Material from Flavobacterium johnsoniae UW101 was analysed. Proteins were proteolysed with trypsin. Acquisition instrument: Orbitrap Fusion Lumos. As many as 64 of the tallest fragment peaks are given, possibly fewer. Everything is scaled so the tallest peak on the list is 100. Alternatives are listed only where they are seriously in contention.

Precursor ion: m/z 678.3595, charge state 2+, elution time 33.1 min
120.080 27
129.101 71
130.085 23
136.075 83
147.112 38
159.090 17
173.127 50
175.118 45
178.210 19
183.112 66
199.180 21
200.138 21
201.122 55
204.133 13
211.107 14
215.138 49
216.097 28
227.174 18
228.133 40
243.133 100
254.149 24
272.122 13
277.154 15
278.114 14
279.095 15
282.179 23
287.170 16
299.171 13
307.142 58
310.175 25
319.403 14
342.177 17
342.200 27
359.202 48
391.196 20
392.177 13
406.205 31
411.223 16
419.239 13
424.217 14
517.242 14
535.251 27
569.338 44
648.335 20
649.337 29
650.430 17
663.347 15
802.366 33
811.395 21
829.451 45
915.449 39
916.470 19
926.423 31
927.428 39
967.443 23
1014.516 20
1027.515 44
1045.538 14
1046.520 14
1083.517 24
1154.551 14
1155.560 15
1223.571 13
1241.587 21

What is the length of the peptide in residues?
Number of residues: 11.

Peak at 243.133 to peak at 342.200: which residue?
A difference of 99.067 is observed; it matches valine (V), residue mass 99.068.

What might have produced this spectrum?
LEVVLSQYNYK (secure, 99%)

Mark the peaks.
y1-H2O = 129.101; y1-NH3 = 130.085; imm Y = 136.075; y1 = 147.112; a2 = 215.138; b2 = 243.133; y2 = 310.175; b3 = 342.200; y3-H2O = 406.205; y3 = 424.217; y6 = 802.366; y7 = 915.449; y8 = 1014.516

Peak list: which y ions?
y1, y2, y3, y6, y7 and y8.

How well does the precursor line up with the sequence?
The computed m/z is 678.3639; the error is therefore -6.5 ppm.

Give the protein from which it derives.
DUF4304 domain-containing protein (Fjoh_3638, A5FDR9), residues 14 to 24.

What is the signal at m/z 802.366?
At m/z 802.366: y6, corresponding to the last 6 residues (SQYNYK), charge 1+.